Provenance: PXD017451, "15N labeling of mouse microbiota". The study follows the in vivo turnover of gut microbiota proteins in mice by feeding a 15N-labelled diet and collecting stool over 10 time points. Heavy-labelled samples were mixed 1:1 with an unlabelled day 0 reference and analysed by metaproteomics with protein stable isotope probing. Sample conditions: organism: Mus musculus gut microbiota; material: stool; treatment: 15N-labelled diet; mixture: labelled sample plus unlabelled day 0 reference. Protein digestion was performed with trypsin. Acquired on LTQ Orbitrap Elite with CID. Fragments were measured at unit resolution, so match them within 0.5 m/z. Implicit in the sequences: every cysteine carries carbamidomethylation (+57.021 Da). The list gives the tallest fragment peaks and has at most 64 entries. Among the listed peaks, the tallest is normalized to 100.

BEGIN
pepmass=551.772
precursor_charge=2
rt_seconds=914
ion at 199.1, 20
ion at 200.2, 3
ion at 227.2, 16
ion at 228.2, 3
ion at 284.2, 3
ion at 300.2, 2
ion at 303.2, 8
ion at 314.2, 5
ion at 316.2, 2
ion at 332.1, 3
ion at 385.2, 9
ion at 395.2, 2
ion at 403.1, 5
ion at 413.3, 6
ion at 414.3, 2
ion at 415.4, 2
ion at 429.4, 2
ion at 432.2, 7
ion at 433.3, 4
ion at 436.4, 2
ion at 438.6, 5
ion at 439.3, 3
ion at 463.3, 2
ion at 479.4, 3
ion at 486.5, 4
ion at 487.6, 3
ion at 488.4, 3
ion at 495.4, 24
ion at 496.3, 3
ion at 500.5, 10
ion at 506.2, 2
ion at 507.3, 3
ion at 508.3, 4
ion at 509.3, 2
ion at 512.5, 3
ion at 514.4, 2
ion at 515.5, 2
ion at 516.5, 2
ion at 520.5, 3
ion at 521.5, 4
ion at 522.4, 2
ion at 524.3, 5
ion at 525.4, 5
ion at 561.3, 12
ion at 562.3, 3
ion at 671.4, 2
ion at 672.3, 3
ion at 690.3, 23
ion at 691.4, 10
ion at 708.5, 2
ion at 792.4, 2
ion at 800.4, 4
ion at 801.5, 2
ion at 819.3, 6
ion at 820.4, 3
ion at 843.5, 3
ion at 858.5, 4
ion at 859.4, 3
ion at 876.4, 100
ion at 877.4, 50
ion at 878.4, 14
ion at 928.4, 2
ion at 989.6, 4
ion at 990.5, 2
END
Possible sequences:
1. LLGEEEEQR - very high
Cleavages seen: 8 of 8
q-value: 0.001
Cleavage: one end was not made by the enzyme
Ion assignments:
199.1,a2
227.2,b2
284.2,b3
303.2,y2
395.2,b4-H2O
413.3,b4
414.3,b4 isotope
432.2,y3
495.4,y8++
524.3,b5-H2O
561.3,y4
562.3,y4 isotope
671.4,b6
672.3,y5-H2O
690.3,y5
691.4,y5 isotope
800.4,b7
819.3,y6
820.4,y6 isotope
858.5,y7-H2O
876.4,y7
877.4,y7 isotope
928.4,b8
989.6,y8
990.5,y8 isotope